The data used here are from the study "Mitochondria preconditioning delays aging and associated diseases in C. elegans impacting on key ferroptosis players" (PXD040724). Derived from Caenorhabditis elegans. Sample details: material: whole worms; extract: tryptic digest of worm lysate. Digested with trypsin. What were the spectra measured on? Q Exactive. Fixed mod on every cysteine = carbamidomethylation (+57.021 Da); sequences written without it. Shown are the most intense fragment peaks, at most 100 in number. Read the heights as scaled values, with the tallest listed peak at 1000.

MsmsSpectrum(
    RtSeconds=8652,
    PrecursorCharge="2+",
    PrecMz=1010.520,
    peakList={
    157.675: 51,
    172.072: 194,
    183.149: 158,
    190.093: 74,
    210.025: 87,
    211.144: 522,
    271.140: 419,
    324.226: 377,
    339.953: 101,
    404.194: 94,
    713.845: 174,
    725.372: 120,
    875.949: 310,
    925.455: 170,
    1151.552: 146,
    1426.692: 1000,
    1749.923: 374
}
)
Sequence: NGVPLLPSNNLIFSEDYK
Match probability: 0.60
Close rivals: none close
Measured neutral mass: 2019.025 Da
Peak identities: y12 (1426.692), int. PL (211.144), b3 (271.140), int. PLL (324.226), b2 (172.072), y12²⁺ (713.845), int. PL-CO (183.149)